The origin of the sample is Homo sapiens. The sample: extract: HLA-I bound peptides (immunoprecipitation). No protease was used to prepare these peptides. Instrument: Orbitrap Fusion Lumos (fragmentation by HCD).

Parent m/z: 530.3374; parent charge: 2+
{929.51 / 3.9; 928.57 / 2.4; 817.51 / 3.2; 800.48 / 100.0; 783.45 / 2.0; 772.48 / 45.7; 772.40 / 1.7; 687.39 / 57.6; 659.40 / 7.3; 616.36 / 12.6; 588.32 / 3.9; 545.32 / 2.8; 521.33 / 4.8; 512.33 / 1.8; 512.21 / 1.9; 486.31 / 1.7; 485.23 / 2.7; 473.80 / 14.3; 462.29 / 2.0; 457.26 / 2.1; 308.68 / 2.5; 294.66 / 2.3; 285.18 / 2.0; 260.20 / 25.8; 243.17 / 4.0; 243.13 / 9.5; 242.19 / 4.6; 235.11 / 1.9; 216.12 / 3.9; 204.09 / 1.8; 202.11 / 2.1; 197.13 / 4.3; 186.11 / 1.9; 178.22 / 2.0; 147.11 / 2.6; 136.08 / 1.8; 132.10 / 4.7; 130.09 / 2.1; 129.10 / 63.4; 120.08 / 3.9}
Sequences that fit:
1. FQRLAALKL (75%)
2. RQFIAAIKL (15%)
More than one sequence is compatible with the scan.
Precursor neutral mass: 1058.660 Da
Interpreted peaks (first sequence): imm. F 120.08, y1 132.10, y2-H2O 242.19, y2-NH3 243.17, y2 260.20, b5++ 308.68, prec-H2O++ 521.33, b4 545.32, b5 616.36, a6 659.40, b6 687.39, a7 772.48, b7-NH3 783.45, b7 800.48, b8 928.57